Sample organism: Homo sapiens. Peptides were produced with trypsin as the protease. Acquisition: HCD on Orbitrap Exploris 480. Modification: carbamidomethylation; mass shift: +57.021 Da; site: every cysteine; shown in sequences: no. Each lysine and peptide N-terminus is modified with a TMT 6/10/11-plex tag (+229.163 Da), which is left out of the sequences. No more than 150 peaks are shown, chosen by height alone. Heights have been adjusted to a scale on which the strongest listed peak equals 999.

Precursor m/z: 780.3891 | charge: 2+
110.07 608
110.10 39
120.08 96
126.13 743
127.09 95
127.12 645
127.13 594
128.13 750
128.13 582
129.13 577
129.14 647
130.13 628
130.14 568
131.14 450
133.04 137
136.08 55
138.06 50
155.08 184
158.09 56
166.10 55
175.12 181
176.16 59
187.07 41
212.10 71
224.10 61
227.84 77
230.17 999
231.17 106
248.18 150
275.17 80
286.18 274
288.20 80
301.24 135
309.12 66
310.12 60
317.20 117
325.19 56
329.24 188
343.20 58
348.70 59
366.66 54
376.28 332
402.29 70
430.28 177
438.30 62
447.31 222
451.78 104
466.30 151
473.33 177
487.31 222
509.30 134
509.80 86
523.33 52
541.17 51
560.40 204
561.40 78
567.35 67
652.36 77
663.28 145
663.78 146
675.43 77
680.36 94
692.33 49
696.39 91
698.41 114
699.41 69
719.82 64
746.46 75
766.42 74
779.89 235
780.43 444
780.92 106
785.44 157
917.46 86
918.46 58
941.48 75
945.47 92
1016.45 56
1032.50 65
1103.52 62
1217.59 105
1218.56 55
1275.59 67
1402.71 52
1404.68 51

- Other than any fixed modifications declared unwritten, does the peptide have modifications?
  The answer is no.

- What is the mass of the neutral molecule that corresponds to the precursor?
  Applying (m/z − 1.00728) × 2 yields 1558.764 Da.

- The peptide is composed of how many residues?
  14 residues long.

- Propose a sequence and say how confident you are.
  SLGPNSCSANGPGL
Confidence in the match: 99%

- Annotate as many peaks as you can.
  [(230.17, "intact tag"), (128.13, "reporter"), (126.13, "reporter"), (129.14, "reporter"), (127.12, "reporter"), (130.13, "reporter"), (127.13, "reporter"), (128.13, "reporter"), (129.13, "reporter"), (130.14, "reporter"), (131.14, "reporter"), (286.18, "y3"), (487.31, "b3"), (430.28, "b2"), (785.44, "b6"), (133.04, "immonium C(cam)"), (317.20, "b1"), (698.41, "b5"), (231.17, "intact tag isotope"), (1217.59, "b10"), (945.47, "b7"), (402.29, "a2"), (699.41, "b5 isotope"), (1032.50, "b8"), (1103.52, "b9"), (343.20, "y4"), (325.19, "y4-H2O")]

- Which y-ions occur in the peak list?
  y3 and y4.